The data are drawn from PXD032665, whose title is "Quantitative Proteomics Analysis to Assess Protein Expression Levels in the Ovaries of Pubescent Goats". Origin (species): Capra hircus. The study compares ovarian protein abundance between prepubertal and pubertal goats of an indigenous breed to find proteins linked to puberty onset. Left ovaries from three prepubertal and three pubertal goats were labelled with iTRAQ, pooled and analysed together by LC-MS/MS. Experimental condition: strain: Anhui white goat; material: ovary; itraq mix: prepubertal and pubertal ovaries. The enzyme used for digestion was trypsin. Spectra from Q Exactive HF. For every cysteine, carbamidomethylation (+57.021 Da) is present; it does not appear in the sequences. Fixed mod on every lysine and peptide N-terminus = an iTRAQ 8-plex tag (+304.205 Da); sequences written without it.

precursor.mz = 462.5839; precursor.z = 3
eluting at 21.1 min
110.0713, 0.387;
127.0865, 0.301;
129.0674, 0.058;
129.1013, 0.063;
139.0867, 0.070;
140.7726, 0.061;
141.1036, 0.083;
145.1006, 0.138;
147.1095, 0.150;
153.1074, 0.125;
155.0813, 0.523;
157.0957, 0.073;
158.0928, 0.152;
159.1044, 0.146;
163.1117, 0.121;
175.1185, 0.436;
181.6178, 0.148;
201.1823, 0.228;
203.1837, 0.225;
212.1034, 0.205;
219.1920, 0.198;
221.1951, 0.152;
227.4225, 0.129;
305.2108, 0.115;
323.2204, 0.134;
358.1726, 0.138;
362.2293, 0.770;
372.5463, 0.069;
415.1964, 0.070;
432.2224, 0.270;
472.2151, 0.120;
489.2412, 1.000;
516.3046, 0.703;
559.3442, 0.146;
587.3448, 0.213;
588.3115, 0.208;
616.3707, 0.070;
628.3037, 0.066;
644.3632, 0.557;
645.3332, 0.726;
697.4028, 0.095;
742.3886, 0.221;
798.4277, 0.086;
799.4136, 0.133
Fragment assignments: 175.1185 [y1 +R], 432.2224 [y4 +GP(ox)S], 489.2412 [y5 +G], 588.3115 [y6 +V], 645.3332 [y7 +G], 742.3886 [y8 +P], 799.4136 [y9 +G], 362.2293 [b1 +G], 516.3046 [b3 +PG], 587.3448 [b4 +A], 644.3632 [b5 +G], 798.4277 [b7 +PG], 158.0928 [y1-NH3], 358.1726 [y3-NH3], 415.1964 [y4-NH3], 472.2151 [y5-NH3], 628.3037 [y7-NH3], 616.3707 [a5], 127.0865 [internal-PG-CO], 129.0674 [internal-GA], 129.1013 [internal-GV-CO], 155.0813 [internal-PG], 157.0957 [internal-GV], 212.1034 [internal-GPG], 305.2108 [intact tag]
Putative peptide: GPGAGPGVGGP(ox)SR, more likely than not
Precursor neutral mass: 1384.730 Da